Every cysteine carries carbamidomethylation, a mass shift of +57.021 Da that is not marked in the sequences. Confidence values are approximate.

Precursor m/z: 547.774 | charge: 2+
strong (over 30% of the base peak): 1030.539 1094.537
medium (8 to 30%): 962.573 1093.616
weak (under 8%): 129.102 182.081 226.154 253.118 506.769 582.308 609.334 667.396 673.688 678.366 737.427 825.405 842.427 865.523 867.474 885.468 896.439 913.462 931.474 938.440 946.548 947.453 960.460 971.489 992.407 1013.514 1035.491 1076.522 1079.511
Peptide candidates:
  RPRGDLM[Oxidation]AY (strong)
Modifications: oxidation on M7; Molecular formula: C46H75N15O14S; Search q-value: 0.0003; Protein: Multiple epidermal growth factor-like domains protein 8 (MEGF8, Q7Z7M0); Residues: 535-543
Marked peaks:
1094.54 → parent
582.31 → b5
825.41 → b7-NH3
842.43 → b7
913.46 → b8
182.08 → y1
678.37 → b6-NH3
885.47 → a8
253.12 → y2
938.44 → y8
896.44 → b8-NH3

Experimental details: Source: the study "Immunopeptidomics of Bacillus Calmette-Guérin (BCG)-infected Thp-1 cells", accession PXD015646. Conditions of this sample: organism: Homo sapiens infected with Mycobacterium bovis BCG; strain: THP-1; material: macrophage-like cells (PMA-differentiated); treatment: infection with BCG-GFP; extract: HLA class I-bound peptides (W6/32 immunoprecipitation); fraction: pooled odd HPLC fractions. A protease was not used on the sample before the peptides were measured. Instrument: Orbitrap Fusion Lumos.